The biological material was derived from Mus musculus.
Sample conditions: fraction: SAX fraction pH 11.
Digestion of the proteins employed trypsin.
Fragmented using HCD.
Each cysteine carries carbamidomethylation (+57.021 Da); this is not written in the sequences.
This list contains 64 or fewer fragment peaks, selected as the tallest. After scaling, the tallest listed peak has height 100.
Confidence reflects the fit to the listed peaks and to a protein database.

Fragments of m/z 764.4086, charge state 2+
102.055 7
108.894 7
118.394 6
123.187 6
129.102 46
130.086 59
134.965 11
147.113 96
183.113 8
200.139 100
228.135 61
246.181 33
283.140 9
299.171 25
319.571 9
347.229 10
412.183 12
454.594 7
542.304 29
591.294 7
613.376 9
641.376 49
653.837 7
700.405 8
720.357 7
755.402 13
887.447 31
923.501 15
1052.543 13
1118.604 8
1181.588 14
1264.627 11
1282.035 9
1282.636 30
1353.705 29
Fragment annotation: 200.139 a2; 147.113 y1; 228.135 b2; 130.086 y1-NH3; 641.376 b6; 129.102 y1-H2O; 246.181 y2; 887.447 y8; 1282.636 b12; 542.304 b5; 299.171 b3; 923.501 b9; 1181.588 b11; 755.402 parent-H2O^2+; 1052.543 b10; 412.183 int. PGQE; 1264.627 b12-H2O; 347.229 y3; 283.140 int. PGQ; 613.376 a6; 591.294 b11^2+; 102.055 Imm-E
Assignment: NLASRVPGQEETVK (very high)
Modifications: none | Mass error: -1.7 ppm | Explained intensity: 85% | Bonds covered: 9 of 13 | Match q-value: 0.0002 | Protein's organism: Mus musculus